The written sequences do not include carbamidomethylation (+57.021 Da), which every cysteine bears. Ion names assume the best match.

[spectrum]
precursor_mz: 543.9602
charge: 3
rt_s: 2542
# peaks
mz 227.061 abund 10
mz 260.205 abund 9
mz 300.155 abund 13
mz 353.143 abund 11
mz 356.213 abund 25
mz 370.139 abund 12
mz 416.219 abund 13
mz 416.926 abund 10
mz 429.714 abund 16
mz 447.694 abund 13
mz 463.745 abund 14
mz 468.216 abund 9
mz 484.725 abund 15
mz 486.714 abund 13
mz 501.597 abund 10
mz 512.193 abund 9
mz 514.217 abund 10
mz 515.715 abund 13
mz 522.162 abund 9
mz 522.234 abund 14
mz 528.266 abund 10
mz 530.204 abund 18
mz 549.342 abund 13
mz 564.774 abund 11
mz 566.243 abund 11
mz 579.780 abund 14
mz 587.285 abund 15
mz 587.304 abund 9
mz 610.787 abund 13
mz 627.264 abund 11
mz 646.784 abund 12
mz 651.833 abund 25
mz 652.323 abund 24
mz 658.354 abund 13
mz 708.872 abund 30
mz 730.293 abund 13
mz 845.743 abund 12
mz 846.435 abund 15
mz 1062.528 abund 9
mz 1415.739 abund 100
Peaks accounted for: y5 (549.342), y7 (846.435), y10++ (587.304), y11++ (651.833), y12 (1415.739), int. VDHC (512.193)
Rank 1: TILELVDHCAFALK
Reliability: fairly high, 90%
Next best: none
PTMs: only the fixed ones
Calculated mass: 1628.8596 Da
Protein match: Glutamate--tRNA ligase (gltX, Q9A721)
Location: 358-371
Precursor neutral mass: 1628.859 Da

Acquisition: Sample from Caulobacter vibrioides NA1000. Conditions of this sample: strain: NA1000; material: whole cells. The protease used was trypsin. The data come from timsTOF Pro.